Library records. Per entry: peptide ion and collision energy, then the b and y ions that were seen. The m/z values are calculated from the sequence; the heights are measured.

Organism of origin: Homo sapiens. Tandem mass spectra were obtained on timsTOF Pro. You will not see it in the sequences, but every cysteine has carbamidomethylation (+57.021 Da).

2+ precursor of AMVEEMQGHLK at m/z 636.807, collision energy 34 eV
203.0849:0.69 = b2+
302.1533:0.91 = b3+
397.2558:0.17 = y3+
431.1959:0.82 = b4+
454.2773:1.00 = y4+
582.3358:0.92 = y5+
713.3763:0.94 = y6+
842.4189:0.53 = y7+
876.3590:0.41 = b8+
971.4615:0.59 = y8+
1070.5299:0.42 = y9+
1126.5020:0.46 = b10+
1201.5704:0.47 = y10+

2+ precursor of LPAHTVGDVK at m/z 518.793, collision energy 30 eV
246.1812:0.54 = y2+
282.1812:0.58 = b3+
361.2082:0.53 = y3+
418.2296:0.47 = y4+
419.2401:0.62 = b4+
618.3457:0.69 = y6+
619.3562:0.99 = b6+
676.3777:0.59 = b7+
755.4046:0.44 = y7+
791.4046:1.00 = b8+
826.4418:0.74 = y8+
890.4730:0.37 = b9+
923.4945:0.62 = y9+

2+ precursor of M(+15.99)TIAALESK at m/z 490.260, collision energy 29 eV
234.1448:0.31 = y2+
249.0904:0.53 = b2+
362.1744:0.40 = b3+
363.1874:0.31 = y3+
476.2715:0.38 = y4+
504.2487:0.48 = b5+
547.3086:0.42 = y5+
618.3457:1.00 = y6+
731.4298:0.38 = y7+
746.3753:0.33 = b7+
832.4775:0.61 = y8+

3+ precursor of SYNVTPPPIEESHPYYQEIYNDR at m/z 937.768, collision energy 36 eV
365.1456:0.55 = b3+
464.2140:0.96 = b4+
565.2617:0.82 = b5+
680.8121:0.73 = y10++
749.3415:0.34 = y11++
856.4017:0.57 = b15++
937.4374:0.21 = y7+
1075.4949:0.58 = y17++
1124.0212:0.78 = y18++
1174.5452:1.00 = y19++